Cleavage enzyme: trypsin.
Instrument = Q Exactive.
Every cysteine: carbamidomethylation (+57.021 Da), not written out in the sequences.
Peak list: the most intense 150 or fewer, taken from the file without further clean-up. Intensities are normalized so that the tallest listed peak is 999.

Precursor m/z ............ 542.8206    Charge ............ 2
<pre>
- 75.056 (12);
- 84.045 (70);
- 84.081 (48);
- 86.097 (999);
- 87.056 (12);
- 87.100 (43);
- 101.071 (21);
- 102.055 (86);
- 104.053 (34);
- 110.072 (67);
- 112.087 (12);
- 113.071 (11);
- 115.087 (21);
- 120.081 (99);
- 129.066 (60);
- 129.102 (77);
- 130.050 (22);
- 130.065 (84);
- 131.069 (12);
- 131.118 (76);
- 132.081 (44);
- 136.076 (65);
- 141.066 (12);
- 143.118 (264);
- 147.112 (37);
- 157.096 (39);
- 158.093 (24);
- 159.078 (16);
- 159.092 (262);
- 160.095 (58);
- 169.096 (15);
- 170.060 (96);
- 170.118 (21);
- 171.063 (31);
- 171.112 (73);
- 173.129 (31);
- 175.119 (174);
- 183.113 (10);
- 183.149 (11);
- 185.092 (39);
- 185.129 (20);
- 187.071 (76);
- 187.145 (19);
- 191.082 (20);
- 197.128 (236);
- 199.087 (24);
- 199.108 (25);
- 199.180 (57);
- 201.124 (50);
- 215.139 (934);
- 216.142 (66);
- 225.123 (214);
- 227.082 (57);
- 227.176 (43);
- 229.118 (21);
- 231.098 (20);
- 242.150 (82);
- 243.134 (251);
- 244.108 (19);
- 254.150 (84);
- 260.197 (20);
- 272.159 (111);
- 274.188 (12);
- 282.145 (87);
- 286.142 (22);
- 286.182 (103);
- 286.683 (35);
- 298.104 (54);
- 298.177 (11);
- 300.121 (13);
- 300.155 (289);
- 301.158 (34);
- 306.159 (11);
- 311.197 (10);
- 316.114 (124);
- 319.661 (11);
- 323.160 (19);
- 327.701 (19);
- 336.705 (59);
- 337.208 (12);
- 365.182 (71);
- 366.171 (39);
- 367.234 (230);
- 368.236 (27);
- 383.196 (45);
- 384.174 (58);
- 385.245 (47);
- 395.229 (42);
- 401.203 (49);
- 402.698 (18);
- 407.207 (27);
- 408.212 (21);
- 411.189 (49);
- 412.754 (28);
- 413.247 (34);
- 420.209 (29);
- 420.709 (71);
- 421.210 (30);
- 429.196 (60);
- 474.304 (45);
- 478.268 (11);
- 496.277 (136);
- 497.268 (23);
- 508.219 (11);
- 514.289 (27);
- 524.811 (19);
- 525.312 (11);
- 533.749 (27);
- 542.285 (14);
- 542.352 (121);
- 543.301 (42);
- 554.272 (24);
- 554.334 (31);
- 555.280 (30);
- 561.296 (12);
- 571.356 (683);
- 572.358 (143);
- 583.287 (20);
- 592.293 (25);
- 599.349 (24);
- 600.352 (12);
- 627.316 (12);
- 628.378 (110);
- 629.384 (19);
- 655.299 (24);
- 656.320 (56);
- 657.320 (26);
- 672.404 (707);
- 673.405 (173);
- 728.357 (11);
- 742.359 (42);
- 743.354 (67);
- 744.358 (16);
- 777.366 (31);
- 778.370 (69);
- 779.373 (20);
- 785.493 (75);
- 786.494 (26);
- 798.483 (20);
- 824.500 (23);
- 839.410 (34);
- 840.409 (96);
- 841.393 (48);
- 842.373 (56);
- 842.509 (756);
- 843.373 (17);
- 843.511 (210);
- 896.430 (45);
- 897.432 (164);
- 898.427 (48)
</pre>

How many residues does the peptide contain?
10 residues in total.

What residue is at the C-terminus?
Arginine (R)

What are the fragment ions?
y1 +R: 175.119
y2 +V: 274.188
y4 +SL: 474.304
y5 +P: 571.356
y5^2: 286.182
y6 +T: 672.404
y6^2: 336.705
y7 +I: 785.493
y8 +G: 842.509
b2 +EI: 243.134
b3 +G: 300.155
b5 +IT: 514.289
y1-17: 158.093
y5-17: 554.334
y6-18^2: 327.701
y8-18: 824.500
y8-18^2: 412.754
b2-18: 225.123
b3-18: 282.145
b4-18: 395.229
b5-18: 496.277
a1: 102.055
a2: 215.139
a3: 272.159
int. IG-28: 143.118
int. PS-28: 157.096
int. IG: 171.112
int. SL-28: 173.129
int. SL-18: 183.113
int. PS: 185.092
int. TP: 199.108
int. SL: 201.124
int. TPS: 286.142
int. PSL: 298.177
int. IGIT: 385.245
imm. E-18: 84.045
imm. L/I: 86.097
imm. R-17: 112.087
imm. L/I iso1: 87.100
a2 iso1: 216.142
y5^2 iso1: 286.683
b3 iso1: 301.158
y6^2 iso1: 337.208
y5 iso1: 572.358
y6 iso1: 673.405
y7 iso1: 786.494
y8 iso1: 843.511

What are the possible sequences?
EIGITPSLVR (very strong, 99%)

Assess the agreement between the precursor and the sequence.
By calculation the m/z is 542.8217, which means an error of -2.0 ppm.

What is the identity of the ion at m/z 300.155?
The ion b3 accounts for m/z 300.155: the first 3 residues (EIG), charge 1+.